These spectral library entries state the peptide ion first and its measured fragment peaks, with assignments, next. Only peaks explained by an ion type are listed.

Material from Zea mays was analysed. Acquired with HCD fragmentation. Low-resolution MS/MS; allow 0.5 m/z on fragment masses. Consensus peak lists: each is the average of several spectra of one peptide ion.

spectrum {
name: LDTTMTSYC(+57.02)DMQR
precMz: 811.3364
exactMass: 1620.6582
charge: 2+
136.04   7 "Imm-Y" | 157.15   5 "y1-H2O" | 175.19   17 "y1" | 201.24   8 "a2" | 229.15   15 "b2"
286.23   5 "y2-NH3" | 303.18   6 "y2" | 312.16   8 "b3-H2O" | 330.21   10 "b3" | 413.25   14 "b4-H2O"
431.22   7 "b4" | 434.31   26 "y3" | 549.31   10 "y4" | 550.38   5 "y4 13C" | 709.41   26 "y5"
710.41   7 "y5 13C" | 872.43   33 "y6" | 873.42   10 "y6 13C" | 959.43   63 "y7" | 960.43   18 "y7 13C"
1042.62   6 "y8-H2O" | 1060.49   100 "y8" | 1061.52   35 "y8 13C" | 1173.53   6 "y9-H2O" | 1191.53   37 "y9"
1192.50   18 "y9 13C" | 1292.61   19 "y10" | 1293.58   8 "y10 13C" | 1393.55   5 "y11" | 1394.68   5 "y11 13C"
}
Assignment confidence: 99%

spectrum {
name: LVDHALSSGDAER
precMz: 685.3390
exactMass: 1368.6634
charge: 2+
157.10   18 "y1-H2O" | 175.06   70 "y1" | 185.15   30 "a2" | 304.13   18 "y2" | 375.08   54 "y3"
437.12   34 "a4" | 465.19   26 "b4" | 508.18   24 "a5" | 521.49   40 "y10++" | 536.16   37 "b5"
547.15   24 "y5" | 579.28   19 "y11++" | 634.14   17 "y6" | 676.46   22 "precursor-H2O++" | 721.28   87 "y7"
722.24   24 "y7 13C" | 736.19   15 "b7" | 834.28   100 "y8" | 835.32   45 "y8 13C" | 905.30   66 "y9"
1042.32   20 "y10" | 1157.44   20 "y11" | 1158.47   16 "y11 13C"
}
Assignment confidence: 99%